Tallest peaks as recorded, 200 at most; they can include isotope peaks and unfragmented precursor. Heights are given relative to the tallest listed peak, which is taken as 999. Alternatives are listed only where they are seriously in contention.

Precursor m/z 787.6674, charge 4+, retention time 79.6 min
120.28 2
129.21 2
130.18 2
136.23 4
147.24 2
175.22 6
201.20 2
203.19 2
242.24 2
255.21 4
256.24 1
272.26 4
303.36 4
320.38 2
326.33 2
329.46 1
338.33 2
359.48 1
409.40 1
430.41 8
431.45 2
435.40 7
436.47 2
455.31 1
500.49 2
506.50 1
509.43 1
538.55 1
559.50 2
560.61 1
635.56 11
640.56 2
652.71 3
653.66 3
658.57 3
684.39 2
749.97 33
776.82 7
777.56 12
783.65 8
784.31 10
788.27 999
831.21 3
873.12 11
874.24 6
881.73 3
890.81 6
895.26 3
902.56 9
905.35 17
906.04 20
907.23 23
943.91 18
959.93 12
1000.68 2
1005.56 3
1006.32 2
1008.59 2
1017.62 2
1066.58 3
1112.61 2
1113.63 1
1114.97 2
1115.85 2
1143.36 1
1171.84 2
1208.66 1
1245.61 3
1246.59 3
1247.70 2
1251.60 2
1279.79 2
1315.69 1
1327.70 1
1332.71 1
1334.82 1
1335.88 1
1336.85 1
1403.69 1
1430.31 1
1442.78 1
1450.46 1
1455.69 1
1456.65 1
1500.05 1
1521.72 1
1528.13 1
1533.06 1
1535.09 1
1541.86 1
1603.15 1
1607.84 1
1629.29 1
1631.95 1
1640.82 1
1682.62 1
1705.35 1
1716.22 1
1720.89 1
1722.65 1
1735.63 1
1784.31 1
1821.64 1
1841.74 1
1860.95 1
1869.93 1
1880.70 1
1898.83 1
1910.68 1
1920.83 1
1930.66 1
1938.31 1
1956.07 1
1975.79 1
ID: YRDPTTVTTLRVPVFRPMDLMVEASPR (almost certain)
Molecular formula: C139H227N39O40S2
Calculated monoisotopic mass: 3146.6369 Da
Precursor error: +1.1 ppm
Bond coverage: 9 of 26
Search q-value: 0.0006
Protein's organism: Homo sapiens
Observed mass: 3146.640 Da
Ion assignments:
120.28,Imm-F
136.23,Imm-Y
175.22,y1
255.21,y2-NH3
272.26,y2
303.36,b2-NH3
320.38,b2
430.41,y4
431.45,y4 isotope
435.40,b3
436.47,b3 isotope
559.50,y5
640.56,y6-H2O
658.57,y6
783.65,p-H2O++++
831.21,b21+++
873.12,y15++
902.56,y8
905.35,y24+++
907.23,b23+++
943.91,y25+++
959.93,b25+++

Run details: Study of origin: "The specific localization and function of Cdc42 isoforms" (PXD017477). The sample was prepared from Homo sapiens. Peptides were generated by digestion with trypsin. Setup: Orbitrap Fusion, HCD. Fragment tolerance: 0.5 m/z.